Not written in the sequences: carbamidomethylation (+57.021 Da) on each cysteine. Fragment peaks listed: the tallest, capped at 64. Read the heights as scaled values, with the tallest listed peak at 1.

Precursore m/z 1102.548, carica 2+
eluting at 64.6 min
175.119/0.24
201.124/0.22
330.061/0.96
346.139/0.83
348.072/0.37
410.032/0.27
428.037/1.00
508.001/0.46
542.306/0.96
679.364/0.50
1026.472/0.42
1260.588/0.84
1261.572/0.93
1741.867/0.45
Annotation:
y(1) 175.119
b(3)-H2O 346.139
y(6) 542.306
y(7) 679.364
y(10) 1026.472
y(12) 1260.588
y(17) 1741.867
Top hit: DTFVGPTLIAYSMEHPGAAAR [0.90]
Mods: none; Molecular formula: C98H150N26O30S; Backbone bonds with an ion: 6 of 20

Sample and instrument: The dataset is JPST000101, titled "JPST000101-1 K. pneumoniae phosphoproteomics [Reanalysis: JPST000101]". Taxon: Klebsiella pneumoniae. The sample: extract: phosphopeptide enrichment. The protease here was trypsin. Mass spectrometer: TripleTOF 5600.